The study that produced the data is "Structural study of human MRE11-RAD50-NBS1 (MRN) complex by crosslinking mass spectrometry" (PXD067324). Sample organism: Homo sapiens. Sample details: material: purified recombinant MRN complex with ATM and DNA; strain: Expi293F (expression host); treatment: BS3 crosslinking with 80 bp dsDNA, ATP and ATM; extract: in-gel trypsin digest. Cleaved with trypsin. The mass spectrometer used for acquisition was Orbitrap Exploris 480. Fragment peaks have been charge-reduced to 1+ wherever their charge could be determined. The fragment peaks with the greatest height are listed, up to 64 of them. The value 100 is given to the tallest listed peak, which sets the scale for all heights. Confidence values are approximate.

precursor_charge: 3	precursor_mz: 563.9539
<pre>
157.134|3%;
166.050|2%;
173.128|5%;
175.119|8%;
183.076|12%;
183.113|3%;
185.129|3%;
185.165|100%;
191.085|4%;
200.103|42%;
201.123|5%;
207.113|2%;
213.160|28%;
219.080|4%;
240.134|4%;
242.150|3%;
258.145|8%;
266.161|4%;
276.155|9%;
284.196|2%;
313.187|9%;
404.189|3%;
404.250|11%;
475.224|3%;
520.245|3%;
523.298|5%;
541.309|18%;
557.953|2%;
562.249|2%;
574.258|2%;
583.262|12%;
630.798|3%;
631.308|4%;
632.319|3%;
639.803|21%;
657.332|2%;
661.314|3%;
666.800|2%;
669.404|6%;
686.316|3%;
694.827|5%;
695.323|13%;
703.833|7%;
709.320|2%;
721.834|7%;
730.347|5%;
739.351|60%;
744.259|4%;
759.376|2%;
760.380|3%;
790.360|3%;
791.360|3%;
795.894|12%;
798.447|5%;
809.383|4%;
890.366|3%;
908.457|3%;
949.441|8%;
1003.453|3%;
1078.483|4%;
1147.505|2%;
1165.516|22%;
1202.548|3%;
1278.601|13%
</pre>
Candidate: VIAQLSEC[Trioxidation]EKHKEK [90%]
Modifications: trioxidation on C8
Elemental formula: C70H120N20O26S
Calculated mass: 1688.8403 Da
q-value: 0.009
From protein: DNA repair protein RAD50 (RAD50, Q92878)
Protein positions: 983-996
Species: Homo sapiens
Observed mass: 1688.840 Da
Order not fixed by the main ion series: E13-K14
Fragment assignments:
ion	m/z
y(2)	276.155
y(3)	404.250
y(4)	541.309
y(5)	669.404
y(6)	798.447
y(7)	949.441
y(7)++	475.224
y(8)	1078.483
y(9)	1165.516
y(9)++	583.262
y(10)	1278.601
y(10)++	639.803
y(11)++	703.833
y(12)++	739.351
y(13)++	795.894
b(2)	213.160
b(3)	284.196
y(2)-H2O	258.145
y(4)-H2O	523.298
y(9)-H2O	1147.505
y(9)-H2O++	574.258
y(10)-H2O++	630.798
y(11)-H2O++	694.827
y(11)-NH3++	695.323
y(12)-H2O++	730.347
a(2)	185.165
parent-H2O+++	557.953
internal IA-CO	157.134
internal LS-CO	173.128
internal LS-H2O	183.113
internal IA	185.129
internal AQ	200.103
internal LS	201.123
internal QL	242.150
internal KH	266.161
internal IAQ	313.187